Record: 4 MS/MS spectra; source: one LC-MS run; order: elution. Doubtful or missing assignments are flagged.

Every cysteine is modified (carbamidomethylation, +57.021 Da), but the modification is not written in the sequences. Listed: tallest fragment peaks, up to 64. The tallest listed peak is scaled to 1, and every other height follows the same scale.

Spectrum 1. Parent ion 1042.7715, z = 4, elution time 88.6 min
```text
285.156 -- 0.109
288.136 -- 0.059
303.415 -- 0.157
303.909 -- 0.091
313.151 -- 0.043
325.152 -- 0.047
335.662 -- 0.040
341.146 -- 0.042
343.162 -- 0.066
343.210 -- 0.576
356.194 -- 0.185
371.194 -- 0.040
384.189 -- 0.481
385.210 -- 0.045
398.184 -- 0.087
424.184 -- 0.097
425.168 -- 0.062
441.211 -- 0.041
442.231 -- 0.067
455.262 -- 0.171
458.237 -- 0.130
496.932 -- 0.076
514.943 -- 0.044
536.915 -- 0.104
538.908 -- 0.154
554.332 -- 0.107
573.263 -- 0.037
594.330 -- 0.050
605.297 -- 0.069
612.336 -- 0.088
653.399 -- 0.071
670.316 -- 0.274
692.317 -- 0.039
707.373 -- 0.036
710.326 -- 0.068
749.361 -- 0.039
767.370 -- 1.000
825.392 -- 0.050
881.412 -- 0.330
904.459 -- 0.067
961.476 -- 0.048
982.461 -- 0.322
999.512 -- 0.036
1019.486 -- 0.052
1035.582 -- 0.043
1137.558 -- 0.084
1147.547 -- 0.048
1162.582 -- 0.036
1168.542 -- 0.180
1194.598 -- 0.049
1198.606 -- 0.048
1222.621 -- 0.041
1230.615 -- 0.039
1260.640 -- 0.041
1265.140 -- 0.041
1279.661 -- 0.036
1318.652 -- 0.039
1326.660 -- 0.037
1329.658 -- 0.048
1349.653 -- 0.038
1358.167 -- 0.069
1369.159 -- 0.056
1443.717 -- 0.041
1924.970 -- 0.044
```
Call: VAPTGSVYWLDQIEATAEQLRDLAAEGLWTNPPDDPAR picked at isotope +2
Match confidence: 60%
Close rivals: VAPTGSVYWLDQIEATAEQ[Deamidated]LRDLAAEGLWTNPPDDPAR picked at isotope +1 (confidence 25%); VAPTGSVYWLDQ[Deamidated]IEATAEQLRDLAAEGLWTNPPDDPAR picked at isotope +1 (confidence 5%)
Deamidation and a 13C precursor both add about 1 Da.
Protein match: CRISPR-associated protein (Cas_Cmr3) (NITINOP_1044, A0A0S4KNJ0)
Protein's organism: Candidatus Nitrospira
Peak assignments for the leading candidate:
```text
285.156 -- 0.109 "n/a"
288.136 -- 0.059 "internal WT"
303.415 -- 0.157 "n/a"
303.909 -- 0.091 "n/a"
313.151 -- 0.043 "internal TNP"
325.152 -- 0.047 "n/a"
335.662 -- 0.040 "y6++"
341.146 -- 0.042 "n/a"
343.162 -- 0.066 "internal PTGS"
343.210 -- 0.576 "y3"
356.194 -- 0.185 "n/a"
371.194 -- 0.040 "internal QIE"
384.189 -- 0.481 "y7++"
385.210 -- 0.045 "internal LAAE"
398.184 -- 0.087 "n/a"
424.184 -- 0.097 "internal NPPD"
425.168 -- 0.062 "internal PPDD"
441.211 -- 0.041 "y8++"
442.231 -- 0.067 "internal QIEA"
455.262 -- 0.171 "n/a"
458.237 -- 0.130 "y4"
496.932 -- 0.076 "n/a"
514.943 -- 0.044 "n/a"
536.915 -- 0.104 "n/a"
538.908 -- 0.154 "n/a"
554.332 -- 0.107 "n/a"
573.263 -- 0.037 "y5"
594.330 -- 0.050 "b7-H2O"
605.297 -- 0.069 "internal PTGSVY"
612.336 -- 0.088 "b7"
653.399 -- 0.071 "n/a"
670.316 -- 0.274 "y6"
692.317 -- 0.039 "n/a"
707.373 -- 0.036 "n/a"
710.326 -- 0.068 "n/a"
749.361 -- 0.039 "y7-H2O"
767.370 -- 1.000 "y7"
825.392 -- 0.050 "n/a"
881.412 -- 0.330 "y8"
904.459 -- 0.067 "n/a"
961.476 -- 0.048 "b9"
982.461 -- 0.322 "y9"
999.512 -- 0.036 "n/a"
1019.486 -- 0.052 "n/a"
1035.582 -- 0.043 "n/a"
1137.558 -- 0.084 "n/a"
1147.547 -- 0.048 "n/a"
1162.582 -- 0.036 "n/a"
1168.542 -- 0.180 "y10"
1194.598 -- 0.049 "n/a"
1198.606 -- 0.048 "n/a"
1222.621 -- 0.041 "b22++"
1230.615 -- 0.039 "n/a"
1260.640 -- 0.041 "n/a"
1265.140 -- 0.041 "n/a"
1279.661 -- 0.036 "n/a"
1318.652 -- 0.039 "n/a"
1326.660 -- 0.037 "n/a"
1329.658 -- 0.048 "n/a"
1349.653 -- 0.038 "n/a"
1358.167 -- 0.069 "n/a"
1369.159 -- 0.056 "n/a"
1443.717 -- 0.041 "n/a"
1924.970 -- 0.044 "n/a"
```

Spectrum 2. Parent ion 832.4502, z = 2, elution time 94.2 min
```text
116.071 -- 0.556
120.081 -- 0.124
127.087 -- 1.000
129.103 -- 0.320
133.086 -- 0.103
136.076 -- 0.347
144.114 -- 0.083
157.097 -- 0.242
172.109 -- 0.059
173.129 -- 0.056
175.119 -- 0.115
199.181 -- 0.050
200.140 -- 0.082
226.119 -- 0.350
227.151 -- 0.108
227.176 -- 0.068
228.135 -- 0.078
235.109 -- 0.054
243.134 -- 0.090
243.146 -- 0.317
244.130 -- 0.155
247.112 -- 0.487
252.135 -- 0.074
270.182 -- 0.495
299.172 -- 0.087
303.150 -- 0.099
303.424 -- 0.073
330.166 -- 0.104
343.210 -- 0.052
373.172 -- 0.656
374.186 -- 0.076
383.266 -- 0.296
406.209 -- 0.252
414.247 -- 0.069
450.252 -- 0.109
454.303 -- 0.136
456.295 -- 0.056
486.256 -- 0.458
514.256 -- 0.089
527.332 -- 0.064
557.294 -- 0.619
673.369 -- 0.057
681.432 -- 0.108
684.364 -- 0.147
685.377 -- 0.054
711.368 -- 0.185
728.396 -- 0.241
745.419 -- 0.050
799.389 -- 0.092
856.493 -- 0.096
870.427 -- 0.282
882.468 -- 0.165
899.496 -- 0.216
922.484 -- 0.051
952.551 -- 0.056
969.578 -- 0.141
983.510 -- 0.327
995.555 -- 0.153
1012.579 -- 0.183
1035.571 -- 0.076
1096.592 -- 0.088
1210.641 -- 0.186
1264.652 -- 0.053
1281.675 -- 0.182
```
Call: [Carbamyl]-LASNSLLEALVFGMR
Match confidence: 25%
Close rivals: n/a
Peak assignments:
```text
116.071 -- 0.556 "n/a"
120.081 -- 0.124 "F immonium"
127.087 -- 1.000 "n/a"
129.103 -- 0.320 "a1"
133.086 -- 0.103 "n/a"
136.076 -- 0.347 "n/a"
144.114 -- 0.083 "n/a"
157.097 -- 0.242 "b1"
172.109 -- 0.059 "n/a"
173.129 -- 0.056 "n/a"
175.119 -- 0.115 "y1"
199.181 -- 0.050 "n/a"
200.140 -- 0.082 "a2"
226.119 -- 0.350 "n/a"
227.151 -- 0.108 "n/a"
227.176 -- 0.068 "n/a"
228.135 -- 0.078 "b2"
235.109 -- 0.054 "n/a"
243.134 -- 0.090 "n/a"
243.146 -- 0.317 "n/a"
244.130 -- 0.155 "n/a"
247.112 -- 0.487 "n/a"
252.135 -- 0.074 "n/a"
270.182 -- 0.495 "n/a"
299.172 -- 0.087 "n/a"
303.150 -- 0.099 "n/a"
303.424 -- 0.073 "n/a"
330.166 -- 0.104 "n/a"
343.210 -- 0.052 "n/a"
373.172 -- 0.656 "n/a"
374.186 -- 0.076 "n/a"
383.266 -- 0.296 "n/a"
406.209 -- 0.252 "n/a"
414.247 -- 0.069 "n/a"
450.252 -- 0.109 "n/a"
454.303 -- 0.136 "n/a"
456.295 -- 0.056 "n/a"
486.256 -- 0.458 "n/a"
514.256 -- 0.089 "n/a"
527.332 -- 0.064 "n/a"
557.294 -- 0.619 "n/a"
673.369 -- 0.057 "n/a"
681.432 -- 0.108 "n/a"
684.364 -- 0.147 "n/a"
685.377 -- 0.054 "n/a"
711.368 -- 0.185 "n/a"
728.396 -- 0.241 "n/a"
745.419 -- 0.050 "n/a"
799.389 -- 0.092 "n/a"
856.493 -- 0.096 "n/a"
870.427 -- 0.282 "n/a"
882.468 -- 0.165 "n/a"
899.496 -- 0.216 "n/a"
922.484 -- 0.051 "y8"
952.551 -- 0.056 "n/a"
969.578 -- 0.141 "n/a"
983.510 -- 0.327 "n/a"
995.555 -- 0.153 "n/a"
1012.579 -- 0.183 "n/a"
1035.571 -- 0.076 "y9"
1096.592 -- 0.088 "n/a"
1210.641 -- 0.186 "n/a"
1264.652 -- 0.053 "n/a"
1281.675 -- 0.182 "n/a"
```

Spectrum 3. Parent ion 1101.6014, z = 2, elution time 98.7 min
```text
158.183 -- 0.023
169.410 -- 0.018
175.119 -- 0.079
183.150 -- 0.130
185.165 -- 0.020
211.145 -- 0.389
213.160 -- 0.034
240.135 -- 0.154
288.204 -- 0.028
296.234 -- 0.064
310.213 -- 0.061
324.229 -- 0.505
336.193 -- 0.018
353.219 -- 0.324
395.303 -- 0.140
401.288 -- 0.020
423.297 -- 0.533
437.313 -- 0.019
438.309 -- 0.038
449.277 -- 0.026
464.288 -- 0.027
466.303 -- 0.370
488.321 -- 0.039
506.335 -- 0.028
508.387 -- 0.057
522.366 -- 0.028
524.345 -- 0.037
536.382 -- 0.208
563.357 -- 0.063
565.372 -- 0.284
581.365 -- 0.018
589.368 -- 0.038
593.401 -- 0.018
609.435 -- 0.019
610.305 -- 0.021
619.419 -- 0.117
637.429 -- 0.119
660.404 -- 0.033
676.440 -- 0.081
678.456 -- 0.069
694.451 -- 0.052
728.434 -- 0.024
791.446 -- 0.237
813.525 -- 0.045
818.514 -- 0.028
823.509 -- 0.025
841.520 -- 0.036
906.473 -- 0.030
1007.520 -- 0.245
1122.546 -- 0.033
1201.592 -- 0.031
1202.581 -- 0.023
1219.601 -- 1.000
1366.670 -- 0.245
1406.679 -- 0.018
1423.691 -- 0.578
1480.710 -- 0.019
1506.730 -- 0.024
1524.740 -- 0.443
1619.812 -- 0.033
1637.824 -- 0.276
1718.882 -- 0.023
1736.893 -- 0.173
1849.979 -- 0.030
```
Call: [Carbamyl]-VPLIVLTGFPDTDMATSLLR
Match confidence: 85%
Close rivals: n/a
Calculated monoisotopic mass: 2201.1766 Da
Bonds covered: 18 of 19
Protein match: Putative Response regulator, CheY-like (NITINOP_1548, A0A0S4KVV2)
Protein's organism: Candidatus Nitrospira
Peak assignments:
```text
158.183 -- 0.023 "n/a"
169.410 -- 0.018 "n/a"
175.119 -- 0.079 "y1"
183.150 -- 0.130 "internal PL-CO"
185.165 -- 0.020 "internal IV-CO"
211.145 -- 0.389 "internal PL"
213.160 -- 0.034 "internal IV"
240.135 -- 0.154 "b2"
288.204 -- 0.028 "y2"
296.234 -- 0.064 "n/a"
310.213 -- 0.061 "n/a"
324.229 -- 0.505 "internal PLI"
336.193 -- 0.018 "n/a"
353.219 -- 0.324 "b3"
395.303 -- 0.140 "n/a"
401.288 -- 0.020 "y3"
423.297 -- 0.533 "internal PLIV"
437.313 -- 0.019 "n/a"
438.309 -- 0.038 "a4"
449.277 -- 0.026 "n/a"
464.288 -- 0.027 "n/a"
466.303 -- 0.370 "b4"
488.321 -- 0.039 "y4"
506.335 -- 0.028 "n/a"
508.387 -- 0.057 "n/a"
522.366 -- 0.028 "n/a"
524.345 -- 0.037 "n/a"
536.382 -- 0.208 "internal PLIVL"
563.357 -- 0.063 "n/a"
565.372 -- 0.284 "b5"
581.365 -- 0.018 "n/a"
589.368 -- 0.038 "y5"
593.401 -- 0.018 "n/a"
609.435 -- 0.019 "n/a"
610.305 -- 0.021 "y11++"
619.419 -- 0.117 "n/a"
637.429 -- 0.119 "internal PLIVLT"
660.404 -- 0.033 "y6"
676.440 -- 0.081 "n/a"
678.456 -- 0.069 "b6"
694.451 -- 0.052 "n/a"
728.434 -- 0.024 "n/a"
791.446 -- 0.237 "y7"
813.525 -- 0.045 "n/a"
818.514 -- 0.028 "b8-H2O"
823.509 -- 0.025 "n/a"
841.520 -- 0.036 "n/a"
906.473 -- 0.030 "y8"
1007.520 -- 0.245 "y9"
1122.546 -- 0.033 "y10"
1201.592 -- 0.031 "y11-H2O"
1202.581 -- 0.023 "y11-NH3"
1219.601 -- 1.000 "y11"
1366.670 -- 0.245 "y12"
1406.679 -- 0.018 "n/a"
1423.691 -- 0.578 "y13"
1480.710 -- 0.019 "n/a"
1506.730 -- 0.024 "y14-H2O"
1524.740 -- 0.443 "y14"
1619.812 -- 0.033 "y15-H2O"
1637.824 -- 0.276 "y15"
1718.882 -- 0.023 "y16-H2O"
1736.893 -- 0.173 "y16"
1849.979 -- 0.030 "y17"
```

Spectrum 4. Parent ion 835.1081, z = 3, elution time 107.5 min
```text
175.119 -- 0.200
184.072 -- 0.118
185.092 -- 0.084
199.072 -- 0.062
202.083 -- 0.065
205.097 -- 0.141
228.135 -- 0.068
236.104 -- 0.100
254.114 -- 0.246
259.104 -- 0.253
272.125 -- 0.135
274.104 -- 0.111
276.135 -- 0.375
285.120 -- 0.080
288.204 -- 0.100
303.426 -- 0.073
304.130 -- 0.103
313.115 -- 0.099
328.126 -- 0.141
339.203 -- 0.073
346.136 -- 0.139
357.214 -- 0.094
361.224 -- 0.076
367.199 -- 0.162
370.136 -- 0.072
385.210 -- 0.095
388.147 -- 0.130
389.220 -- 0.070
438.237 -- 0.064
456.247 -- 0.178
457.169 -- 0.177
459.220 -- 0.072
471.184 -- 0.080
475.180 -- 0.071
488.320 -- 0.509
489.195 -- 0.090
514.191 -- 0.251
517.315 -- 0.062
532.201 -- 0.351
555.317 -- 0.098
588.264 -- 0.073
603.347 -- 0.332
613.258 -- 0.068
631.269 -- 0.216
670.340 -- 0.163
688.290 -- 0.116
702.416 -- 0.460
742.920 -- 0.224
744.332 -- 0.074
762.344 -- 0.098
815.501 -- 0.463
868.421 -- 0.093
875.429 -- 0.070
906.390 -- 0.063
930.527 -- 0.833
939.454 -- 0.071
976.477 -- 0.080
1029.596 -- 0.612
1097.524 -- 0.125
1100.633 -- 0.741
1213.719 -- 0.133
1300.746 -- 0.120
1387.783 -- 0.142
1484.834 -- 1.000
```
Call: [Carbamyl]-TGGSEGVGFAIPSSIAVDIVDSLLR
Match confidence: 90%
Close rivals: n/a
Calculated monoisotopic mass: 2502.2966 Da
Bonds covered: 21 of 24
Protein match: Protease Do (degP, A0A0S4KWP4)
Protein's organism: Candidatus Nitrospira
Peak assignments:
```text
175.119 -- 0.200 "y1"
184.072 -- 0.118 "b2-H2O"
185.092 -- 0.084 "internal PS"
199.072 -- 0.062 "n/a"
202.083 -- 0.065 "b2"
205.097 -- 0.141 "internal GF"
228.135 -- 0.068 "n/a"
236.104 -- 0.100 "n/a"
254.114 -- 0.246 "internal PSS-H2O"
259.104 -- 0.253 "b3"
272.125 -- 0.135 "internal PSS"
274.104 -- 0.111 "internal GSE"
276.135 -- 0.375 "internal GFA"
285.120 -- 0.080 "n/a"
288.204 -- 0.100 "y2"
303.426 -- 0.073 "n/a"
304.130 -- 0.103 "n/a"
313.115 -- 0.099 "n/a"
328.126 -- 0.141 "b4-H2O"
339.203 -- 0.073 "n/a"
346.136 -- 0.139 "b4"
357.214 -- 0.094 "n/a"
361.224 -- 0.076 "n/a"
367.199 -- 0.162 "n/a"
370.136 -- 0.072 "n/a"
385.210 -- 0.095 "internal IPSS"
388.147 -- 0.130 "n/a"
389.220 -- 0.070 "internal GFAI"
438.237 -- 0.064 "n/a"
456.247 -- 0.178 "internal PSSIA"
457.169 -- 0.177 "b5-H2O"
459.220 -- 0.072 "n/a"
471.184 -- 0.080 "n/a"
475.180 -- 0.071 "b5"
488.320 -- 0.509 "y4"
489.195 -- 0.090 "n/a"
514.191 -- 0.251 "b6-H2O"
517.315 -- 0.062 "n/a"
532.201 -- 0.351 "b6"
555.317 -- 0.098 "internal PSSIAV"
588.264 -- 0.073 "n/a"
603.347 -- 0.332 "y5"
613.258 -- 0.068 "b7-H2O"
631.269 -- 0.216 "b7"
670.340 -- 0.163 "n/a"
688.290 -- 0.116 "b8"
702.416 -- 0.460 "y6"
742.920 -- 0.224 "y14++"
744.332 -- 0.074 "n/a"
762.344 -- 0.098 "n/a"
815.501 -- 0.463 "y7"
868.421 -- 0.093 "n/a"
875.429 -- 0.070 "n/a"
906.390 -- 0.063 "b10"
930.527 -- 0.833 "y8"
939.454 -- 0.071 "n/a"
976.477 -- 0.080 "n/a"
1029.596 -- 0.612 "y9"
1097.524 -- 0.125 "n/a"
1100.633 -- 0.741 "y10"
1213.719 -- 0.133 "y11"
1300.746 -- 0.120 "y12"
1387.783 -- 0.142 "y13"
1484.834 -- 1.000 "y14"
```

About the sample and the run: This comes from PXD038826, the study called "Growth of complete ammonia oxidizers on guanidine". Sample source (organism): Candidatus Nitrospira inopinata. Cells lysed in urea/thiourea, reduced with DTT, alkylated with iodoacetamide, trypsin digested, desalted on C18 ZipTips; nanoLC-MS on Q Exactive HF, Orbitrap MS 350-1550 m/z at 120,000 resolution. Enzyme used for proteolysis: trypsin. Fragmentation was carried out by HCD, with Q Exactive HF as the instrument.